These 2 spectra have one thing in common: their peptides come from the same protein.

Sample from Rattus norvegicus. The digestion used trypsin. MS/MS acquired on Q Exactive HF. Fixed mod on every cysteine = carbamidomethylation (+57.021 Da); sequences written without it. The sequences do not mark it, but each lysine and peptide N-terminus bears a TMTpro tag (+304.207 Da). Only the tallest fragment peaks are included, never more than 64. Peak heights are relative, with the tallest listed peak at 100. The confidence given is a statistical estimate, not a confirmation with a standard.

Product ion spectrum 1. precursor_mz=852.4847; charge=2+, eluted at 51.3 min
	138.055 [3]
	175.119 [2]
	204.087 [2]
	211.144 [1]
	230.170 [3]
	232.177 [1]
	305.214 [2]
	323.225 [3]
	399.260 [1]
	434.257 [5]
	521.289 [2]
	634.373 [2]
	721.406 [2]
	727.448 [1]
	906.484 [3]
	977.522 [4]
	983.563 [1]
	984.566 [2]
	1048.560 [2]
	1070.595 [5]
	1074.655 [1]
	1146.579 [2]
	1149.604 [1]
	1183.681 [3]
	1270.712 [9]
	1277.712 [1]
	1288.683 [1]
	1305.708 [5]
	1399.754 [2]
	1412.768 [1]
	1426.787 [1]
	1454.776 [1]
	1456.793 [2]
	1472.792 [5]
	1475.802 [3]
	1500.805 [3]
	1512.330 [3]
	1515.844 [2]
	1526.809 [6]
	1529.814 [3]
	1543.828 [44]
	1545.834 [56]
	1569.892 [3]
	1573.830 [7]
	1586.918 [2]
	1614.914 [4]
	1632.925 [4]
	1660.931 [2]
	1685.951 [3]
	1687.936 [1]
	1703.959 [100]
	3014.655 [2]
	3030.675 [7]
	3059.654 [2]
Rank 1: ESLSGQAATRPLVA (prob. 0.99)
Fragment ions: p (1703.96), y13 (1270.71), b10 (1305.71), y11 (1070.60), b1 (434.26), b7 (977.52), b13 (1614.91), b6 (906.48), y12 (1183.68), a13 (1586.92), b3 (634.37), b12 (1515.84), tag ion (305.21), b2 (521.29), b8 (1048.56), b4 (721.41), b10-17 (1288.68), y10 (983.56), y7 (727.45), y4 (399.26), b9 (1149.60), a10 (1277.71)

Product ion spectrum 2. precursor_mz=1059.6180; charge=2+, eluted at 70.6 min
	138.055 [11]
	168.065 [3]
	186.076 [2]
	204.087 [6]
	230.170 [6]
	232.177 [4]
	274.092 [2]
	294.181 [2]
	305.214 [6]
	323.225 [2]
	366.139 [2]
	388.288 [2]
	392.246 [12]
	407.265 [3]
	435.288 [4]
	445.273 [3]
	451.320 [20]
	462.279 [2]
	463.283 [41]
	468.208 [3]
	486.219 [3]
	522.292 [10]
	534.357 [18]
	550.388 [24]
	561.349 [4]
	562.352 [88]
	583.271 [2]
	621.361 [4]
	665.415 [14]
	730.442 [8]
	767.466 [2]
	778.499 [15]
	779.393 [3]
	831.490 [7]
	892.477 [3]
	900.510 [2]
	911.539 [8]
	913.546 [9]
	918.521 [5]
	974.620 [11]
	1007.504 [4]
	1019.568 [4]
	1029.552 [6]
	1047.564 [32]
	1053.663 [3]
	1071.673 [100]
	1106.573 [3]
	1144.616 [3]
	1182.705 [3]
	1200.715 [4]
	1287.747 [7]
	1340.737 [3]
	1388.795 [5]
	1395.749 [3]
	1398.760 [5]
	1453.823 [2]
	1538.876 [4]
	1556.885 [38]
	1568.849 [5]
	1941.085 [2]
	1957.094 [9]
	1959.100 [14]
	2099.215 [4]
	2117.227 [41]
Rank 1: SAVPATSEPPVLDVK (prob. 0.99)
Fragment ions: y7 (1071.67), b3 (562.35), b2 (463.28), y12 (1556.89), b8 (1047.56), y2 (550.39), y1 (451.32), a3 (534.36), y4 (778.50), y3 (665.42), b1 (392.25), y6 (974.62), PPVLD internal (522.29), b5 (730.44), b6 (831.49), y9 (1287.75), b8-18 (1029.55), tag ion (305.21), b13 (1568.85), y10 (1388.80), b7 (918.52), y8 (1200.72), a2 (435.29), PPVLDV internal (621.36), y12-18 (1538.88), a8 (1019.57), b2-18 (445.27), PPVL internal (407.27), PATSE internal (486.22), b11 (1340.74), y7-18 (1053.66), y8-18 (1182.71), b9 (1144.62), PPV internal (294.18), PATSEP internal (583.27), b7-18 (900.51), b12 (1453.82)

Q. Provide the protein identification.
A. Cytochrome b-c1 complex subunit Rieske, mitochondrial (Uqcrfs1, P20788).

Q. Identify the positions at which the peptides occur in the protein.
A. SAVPATSEPPVLDVK (32-46), ESLSGQAATRPLVA (53-66).

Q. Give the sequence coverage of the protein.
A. 11% (29 of 274 residues).